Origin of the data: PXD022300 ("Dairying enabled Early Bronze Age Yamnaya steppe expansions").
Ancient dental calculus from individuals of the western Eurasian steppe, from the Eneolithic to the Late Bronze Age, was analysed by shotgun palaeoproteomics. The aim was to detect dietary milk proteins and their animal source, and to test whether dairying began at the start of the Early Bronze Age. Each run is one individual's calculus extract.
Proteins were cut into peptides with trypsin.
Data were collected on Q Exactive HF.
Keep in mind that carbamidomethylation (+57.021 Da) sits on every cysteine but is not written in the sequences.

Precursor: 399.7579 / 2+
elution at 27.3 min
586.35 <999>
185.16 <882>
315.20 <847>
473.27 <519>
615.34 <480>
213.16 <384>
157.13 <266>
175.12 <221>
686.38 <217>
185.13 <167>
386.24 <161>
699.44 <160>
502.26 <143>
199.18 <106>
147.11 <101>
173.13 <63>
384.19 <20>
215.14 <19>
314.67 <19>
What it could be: {"VLISAPAK": "firm"}
Modifications: none | Formula: C37H67N9O10 | Explained intensity: 70% | Bond coverage: 6 of 7 | Order not fixed by the main ion series: P6-A7
Peak identities: 147.11 y1 | 185.16 a2 | 213.16 b2 | 315.20 y3 | 386.24 y4 | 473.27 y5 | 586.35 y6 | 699.44 y7